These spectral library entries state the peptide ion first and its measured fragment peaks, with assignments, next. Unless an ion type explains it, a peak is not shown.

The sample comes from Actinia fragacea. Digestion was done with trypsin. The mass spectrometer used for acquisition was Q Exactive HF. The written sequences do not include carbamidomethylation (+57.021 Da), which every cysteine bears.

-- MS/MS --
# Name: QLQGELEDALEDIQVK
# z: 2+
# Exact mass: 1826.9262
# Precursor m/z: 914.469
* 101.071 Th, 64 "a1+"
* 129.102 Th, 43 "y1-H2O+"
* 147.113 Th, 33 "y1+"
* 214.154 Th, 71 "a2+"
* 224.139 Th, 22 "b2-H2O+"
* 225.123 Th, 34 "b2-NH3+"
* 242.149 Th, 50 "b2+"
* 246.181 Th, 36 "y2+"
* 315.129 Th, 32 "QGE internal"
* 353.181 Th, 100 "b3-NH3+"
* 356.227 Th, 23 "y3-H2O+"
* 374.238 Th, 44 "y3+"
* 410.202 Th, 43 "b4-NH3+"
* 487.322 Th, 54 "y4+"
* 538.260 Th, 18 "b5-H2O+"
* 539.245 Th, 42 "b5-NH3+"
* 602.348 Th, 40 "y5+"
* 731.389 Th, 23 "y6+"
* 844.472 Th, 33 "y7+"
* 905.459 Th, 69 "prec-H2O++"
* 1030.534 Th, 58 "y9+"
* 1159.582 Th, 84 "y10+"
* 1272.673 Th, 64 "y11+"
* 1323.595 Th, 18 "b12-H2O+"
* 1458.736 Th, 74 "y13+"
* 1569.764 Th, 30 "y14-NH3+"
Confidence: 99%

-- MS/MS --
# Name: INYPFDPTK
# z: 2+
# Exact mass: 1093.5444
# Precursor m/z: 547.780
* 120.080 Th, 45 "imm F"
* 129.102 Th, 34 "y1-H2O+"
* 130.086 Th, 16 "y1-NH3+"
* 136.075 Th, 54 "imm Y"
* 147.112 Th, 34 "y1+"
* 199.107 Th, 9 "PT internal"
* 200.138 Th, 25 "a2+"
* 211.107 Th, 26 "b2-NH3+"
* 228.133 Th, 100 "b2+"
* 248.159 Th, 10 "y2+"
* 327.202 Th, 10 "y3-H2O+"
* 345.212 Th, 90 "y3+"
* 360.153 Th, 39 "PFD internal"
* 460.237 Th, 22 "y4+"
* 523.215 Th, 14 "YPFD internal"
* 607.304 Th, 18 "y5+"
* 704.355 Th, 87 "y6+"
* 867.421 Th, 35 "y7+"
* 964.431 Th, 9 "y8-NH3+"
* 981.459 Th, 19 "y8+"
Confidence: 99%

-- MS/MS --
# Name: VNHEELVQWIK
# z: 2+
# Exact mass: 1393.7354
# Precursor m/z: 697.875
* 101.071 Th, 16 "imm Q"
* 110.071 Th, 69 "imm H"
* 129.102 Th, 59 "y1-H2O+"
* 130.086 Th, 35 "y1-NH3+"
* 147.113 Th, 66 "y1+"
* 159.091 Th, 100 "imm W"
* 252.109 Th, 14 "NH internal"
* 260.197 Th, 41 "y2+"
* 267.108 Th, 21 "HE internal"
* 333.166 Th, 16 "b3-H2O+"
* 334.150 Th, 13 "b3-NH3+"
* 351.177 Th, 42 "b3+"
* 446.277 Th, 31 "y3+"
* 480.218 Th, 17 "b4+"
* 557.307 Th, 15 "y4-NH3+"
* 574.332 Th, 23 "y4+"
* 591.318 Th, 91 "y9++"
* 609.260 Th, 22 "b5+"
* 648.338 Th, 30 "y10++"
* 673.402 Th, 18 "y5+"
* 689.362 Th, 37 "prec-NH3++"
* 722.343 Th, 34 "b6+"
* 786.485 Th, 20 "y6+"
* 821.413 Th, 42 "b7+"
* 915.528 Th, 40 "y7+"
* 932.441 Th, 17 "b8-NH3+"
* 949.472 Th, 53 "b8+"
* 1044.569 Th, 50 "y8+"
* 1135.548 Th, 13 "b9+"
* 1181.632 Th, 22 "y9+"
Confidence: 99%

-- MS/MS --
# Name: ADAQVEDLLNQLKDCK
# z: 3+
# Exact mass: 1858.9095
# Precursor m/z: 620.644
* 101.071 Th, 42 "imm Q"
* 129.102 Th, 21 "y1-H2O+"
* 159.076 Th, 56 "a2+"
* 187.071 Th, 93 "b2+"
* 200.102 Th, 86 "AQ internal"
* 201.123 Th, 24 "VE-CO internal"
* 229.118 Th, 25 "VE internal"
* 245.076 Th, 30 "ED internal"
* 258.108 Th, 37 "b3+"
* 307.142 Th, 100 "y2+"
* 315.128 Th, 18 "DAQ internal"
* 344.144 Th, 31 "VED internal"
* 358.158 Th, 17 "EDL internal"
* 386.166 Th, 20 "b4+"
* 422.169 Th, 41 "y3+"
* 509.769 Th, 17 "y8++"
* 550.262 Th, 34 "y4+"
* 566.312 Th, 27 "y9++"
* 623.825 Th, 31 "y10++"
* 663.347 Th, 25 "y5+"
* 679.339 Th, 24 "y11-H2O++"
* 688.346 Th, 56 "y11++"
* 737.879 Th, 69 "y12++"
* 791.400 Th, 17 "y6+"
* 793.399 Th, 31 "y13-NH3++"
* 888.419 Th, 17 "y7-NH3+"
* 905.447 Th, 71 "y7+"
* 1018.530 Th, 42 "y8+"
* 1131.616 Th, 17 "y9+"
* 1246.648 Th, 20 "y10+"
* 1375.686 Th, 19 "y11+"
Confidence: 99%